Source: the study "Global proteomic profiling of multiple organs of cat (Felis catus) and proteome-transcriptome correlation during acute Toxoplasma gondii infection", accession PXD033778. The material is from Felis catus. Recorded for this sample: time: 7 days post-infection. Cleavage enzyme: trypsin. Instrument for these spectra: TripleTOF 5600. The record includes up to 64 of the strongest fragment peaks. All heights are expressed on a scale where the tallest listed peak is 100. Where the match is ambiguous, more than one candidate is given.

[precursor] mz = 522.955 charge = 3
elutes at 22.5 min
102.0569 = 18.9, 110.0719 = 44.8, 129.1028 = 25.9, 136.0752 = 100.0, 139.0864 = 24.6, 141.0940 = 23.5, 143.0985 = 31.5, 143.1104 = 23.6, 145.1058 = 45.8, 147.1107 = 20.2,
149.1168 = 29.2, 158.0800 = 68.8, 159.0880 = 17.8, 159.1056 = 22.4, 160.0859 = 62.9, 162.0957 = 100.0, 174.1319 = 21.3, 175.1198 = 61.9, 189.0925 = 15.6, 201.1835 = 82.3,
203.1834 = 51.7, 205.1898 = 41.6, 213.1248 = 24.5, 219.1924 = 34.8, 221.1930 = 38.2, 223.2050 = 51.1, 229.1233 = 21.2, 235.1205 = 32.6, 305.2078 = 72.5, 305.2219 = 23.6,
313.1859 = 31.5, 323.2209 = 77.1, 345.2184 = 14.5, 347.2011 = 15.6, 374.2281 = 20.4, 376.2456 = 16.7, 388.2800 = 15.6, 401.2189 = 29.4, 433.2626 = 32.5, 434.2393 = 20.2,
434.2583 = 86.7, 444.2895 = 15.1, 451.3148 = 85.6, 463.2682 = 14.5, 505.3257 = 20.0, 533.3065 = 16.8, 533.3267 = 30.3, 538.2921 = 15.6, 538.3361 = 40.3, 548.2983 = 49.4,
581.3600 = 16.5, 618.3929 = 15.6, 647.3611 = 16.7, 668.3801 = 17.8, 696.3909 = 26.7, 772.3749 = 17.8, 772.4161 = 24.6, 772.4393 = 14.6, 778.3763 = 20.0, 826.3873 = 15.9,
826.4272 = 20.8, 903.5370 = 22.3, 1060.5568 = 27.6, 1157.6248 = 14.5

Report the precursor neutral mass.
Subtract 1.00728 from the m/z and multiply the result by 3: 1565.843 Da.

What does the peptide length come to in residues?
It has 10 residues.

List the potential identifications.
(+304.21)-EVYVPHTVYR (99%)

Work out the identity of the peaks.
imm. E (102.0569), imm. H (110.0719), imm. Y (136.0752), y1 (175.1198), b1 (434.2583), b2 (533.3267), b3 (696.3909), y6 (772.4161)